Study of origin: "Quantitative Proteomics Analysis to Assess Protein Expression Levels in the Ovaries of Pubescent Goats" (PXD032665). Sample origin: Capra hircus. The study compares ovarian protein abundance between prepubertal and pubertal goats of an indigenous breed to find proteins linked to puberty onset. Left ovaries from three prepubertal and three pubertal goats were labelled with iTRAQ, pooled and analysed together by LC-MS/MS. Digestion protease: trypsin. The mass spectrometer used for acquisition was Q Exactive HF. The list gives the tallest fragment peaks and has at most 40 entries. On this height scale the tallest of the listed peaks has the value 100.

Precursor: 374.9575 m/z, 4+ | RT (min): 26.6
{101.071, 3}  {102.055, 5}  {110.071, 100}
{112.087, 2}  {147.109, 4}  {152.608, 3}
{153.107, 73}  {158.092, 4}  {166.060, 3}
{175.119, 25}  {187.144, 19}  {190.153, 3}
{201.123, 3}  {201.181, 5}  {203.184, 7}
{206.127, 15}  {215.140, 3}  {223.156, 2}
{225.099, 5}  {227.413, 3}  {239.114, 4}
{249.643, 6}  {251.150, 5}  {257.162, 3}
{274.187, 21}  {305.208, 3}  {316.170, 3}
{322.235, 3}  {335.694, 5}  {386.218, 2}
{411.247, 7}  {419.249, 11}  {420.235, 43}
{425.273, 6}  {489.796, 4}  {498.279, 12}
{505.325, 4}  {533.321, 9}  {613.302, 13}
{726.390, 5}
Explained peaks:
175.12  y1
274.19  y2
411.25  y3
206.13  y3++
498.28  y4
249.64  y4++
613.30  y5
726.39  y6
420.24  b1
533.32  b2
335.69  b3++
386.22  b4++
158.09  y1-NH3
257.16  y2-NH3
505.33  a2
187.14  int(TL-CO)
215.14  int(TL)
223.16  int(LH-CO)
225.10  int(SH)
239.11  int(HT)
251.15  int(LH)
110.07  imm. H
112.09  imm. R-NH3
Matches: {"(itraq8)-DLHTLDSHVR": "secure"}
Modified residues: an iTRAQ 8-plex tag on the N-terminus | Bonds covered: 9 of 9